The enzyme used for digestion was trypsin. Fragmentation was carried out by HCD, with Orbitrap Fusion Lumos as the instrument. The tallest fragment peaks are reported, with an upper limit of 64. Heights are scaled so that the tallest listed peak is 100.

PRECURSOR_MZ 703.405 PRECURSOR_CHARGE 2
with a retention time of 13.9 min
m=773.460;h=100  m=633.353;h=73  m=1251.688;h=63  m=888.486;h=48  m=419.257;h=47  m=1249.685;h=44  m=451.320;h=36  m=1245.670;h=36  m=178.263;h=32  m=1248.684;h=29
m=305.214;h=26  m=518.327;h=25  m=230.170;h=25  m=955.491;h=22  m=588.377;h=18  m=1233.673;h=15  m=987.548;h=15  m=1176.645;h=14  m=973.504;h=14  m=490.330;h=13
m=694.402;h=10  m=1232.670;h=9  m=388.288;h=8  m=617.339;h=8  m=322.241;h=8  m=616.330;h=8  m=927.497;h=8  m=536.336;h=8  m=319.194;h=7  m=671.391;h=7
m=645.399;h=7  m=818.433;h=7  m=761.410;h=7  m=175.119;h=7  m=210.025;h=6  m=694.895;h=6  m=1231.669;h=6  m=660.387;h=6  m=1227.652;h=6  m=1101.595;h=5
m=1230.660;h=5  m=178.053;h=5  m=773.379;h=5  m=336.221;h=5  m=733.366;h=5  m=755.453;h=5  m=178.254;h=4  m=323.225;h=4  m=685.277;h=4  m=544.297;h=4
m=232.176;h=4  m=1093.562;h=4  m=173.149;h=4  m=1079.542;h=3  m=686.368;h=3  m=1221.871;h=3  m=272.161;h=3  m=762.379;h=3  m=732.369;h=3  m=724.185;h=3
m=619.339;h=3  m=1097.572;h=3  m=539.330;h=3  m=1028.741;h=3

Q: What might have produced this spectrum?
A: [TMTpro]-NVN[Deamidated]AGGHK[TMTpro] (high, 99%)

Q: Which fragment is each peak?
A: 305.21 cleaved tag; 419.26 b1; 451.32 y1; 490.33 a2; 518.33 b2; 588.38 y2; 616.33 b3-NH3; 633.35 b3; 645.40 y3; 694.40 prec-H2O++; 694.90 prec-NH3++; 761.41 b5; 773.46 y5; 818.43 b6; 888.49 y6; 927.50 a7; 955.49 b7; 987.55 y7